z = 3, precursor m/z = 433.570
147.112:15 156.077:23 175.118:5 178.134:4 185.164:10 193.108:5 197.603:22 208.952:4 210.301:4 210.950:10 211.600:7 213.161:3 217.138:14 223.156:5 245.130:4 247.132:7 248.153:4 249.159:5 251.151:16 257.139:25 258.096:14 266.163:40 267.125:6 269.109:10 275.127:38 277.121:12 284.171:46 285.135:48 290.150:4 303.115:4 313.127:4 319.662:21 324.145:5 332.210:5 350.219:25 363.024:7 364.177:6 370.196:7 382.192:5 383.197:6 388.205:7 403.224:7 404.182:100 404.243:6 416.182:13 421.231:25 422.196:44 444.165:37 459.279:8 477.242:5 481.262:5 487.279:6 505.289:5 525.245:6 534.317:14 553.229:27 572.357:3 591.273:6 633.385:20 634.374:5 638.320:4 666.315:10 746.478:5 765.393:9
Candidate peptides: {"HFHMIVIHHK": "99%"}
Elemental formula: C61H91N19O11S
Share of listed intensity explained: 70%
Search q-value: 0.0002
Taxon: Homo sapiens
Precursor neutral mass: 1297.688 Da
Cleavage: one end was not made by the enzyme
Peak assignments:
147.112 15 y1
156.077 23 n/a
175.118 5 n/a
178.134 4 n/a
185.164 10 int IV-CO
193.108 5 n/a
197.603 22 n/a
208.952 4 n/a
210.301 4 n/a
210.950 10 n/a
211.600 7 b3^2
213.161 3 int IV
217.138 14 int MI-CO
223.156 5 int IH-CO
245.130 4 int MI
247.132 7 int HH-CO
248.153 4 n/a
249.159 5 n/a
251.151 16 int IH
257.139 25 a2
258.096 14 n/a
266.163 40 y2-H2O
267.125 6 b2-H2O
269.109 10 int HM
275.127 38 int HH
277.121 12 b4^2
284.171 46 y2
285.135 48 b2
290.150 4 n/a
303.115 4 n/a
313.127 4 n/a
319.662 21 n/a
324.145 5 n/a
332.210 5 n/a
350.219 25 int VIH
363.024 7 n/a
364.177 6 n/a
370.196 7 n/a
382.192 5 int HMI
383.197 6 b6^2
388.205 7 n/a
403.224 7 y3-H2O
404.182 100 b3-H2O
404.243 6 n/a
416.182 13 n/a
421.231 25 y3
422.196 44 b3
444.165 37 n/a
459.279 8 n/a
477.242 5 n/a
481.262 5 int HMIV
487.279 6 int VIHH
505.289 5 n/a
525.245 6 n/a
534.317 14 y4
553.229 27 b4
572.357 3 n/a
591.273 6 n/a
633.385 20 y5
634.374 5 n/a
638.320 4 a5
666.315 10 b5
746.478 5 y6
765.393 9 b6

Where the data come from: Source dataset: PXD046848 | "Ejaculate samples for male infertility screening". Sample organism: Homo sapiens. Sample details: material: seminal plasma; clinical group: healthy normozoospermic fertile. Peptides were generated by digestion with trypsin. Instrument used: Q Exactive HF.